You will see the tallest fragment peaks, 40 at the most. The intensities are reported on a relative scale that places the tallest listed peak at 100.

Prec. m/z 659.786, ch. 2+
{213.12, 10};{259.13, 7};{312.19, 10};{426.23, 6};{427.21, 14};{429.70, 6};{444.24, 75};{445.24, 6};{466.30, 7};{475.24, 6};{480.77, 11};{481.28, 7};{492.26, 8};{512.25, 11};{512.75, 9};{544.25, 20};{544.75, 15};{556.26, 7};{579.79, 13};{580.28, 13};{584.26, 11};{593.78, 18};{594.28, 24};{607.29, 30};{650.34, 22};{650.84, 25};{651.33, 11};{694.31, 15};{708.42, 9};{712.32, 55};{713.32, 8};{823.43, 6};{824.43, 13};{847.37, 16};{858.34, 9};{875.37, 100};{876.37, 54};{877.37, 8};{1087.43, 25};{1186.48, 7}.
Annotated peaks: 444.24 = y4, 607.29 = y5, 584.26 = b6, 712.32 = b7, 875.37 = b8, 1087.43 = b10, 544.25 = b10²⁺, 1186.48 = b11, 593.78 = b11²⁺, 426.23 = y4-H2O, 427.21 = y4-NH3, 466.30 = b5-NH3, 694.31 = b7-H2O, 858.34 = b8-NH3, 556.26 = a6, 847.37 = a8, 650.84 = parent-H2O²⁺, 445.24 = y4 isotope, 713.32 = b7 isotope, 876.37 = b8 isotope
Suggested sequence: GNHSSTQYPDVN
Confidence: 90%
Alternative assignments: none found
Mods: none
Calculated mass: 1317.5586 Da
Share of listed intensity explained: 70%
Source protein: Malate dehydrogenase, cytoplasmic (MDH1, P40925)
Protein positions: 185-196
Protein's organism: Homo sapiens
Neutral mass: 1317.557 Da
Termini: one end was not made by the enzyme
Order not shown by the fragments: G1-T6, P9-D10

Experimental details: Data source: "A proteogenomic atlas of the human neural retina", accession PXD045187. The sample was taken from Homo sapiens. Sample details: material: neural retina; clinical group: healthy (no visual impairment). Cleaved with chymotrypsin. Recorded on timsTOF Pro 2. MS2 resolution: low (0.5 m/z tolerance).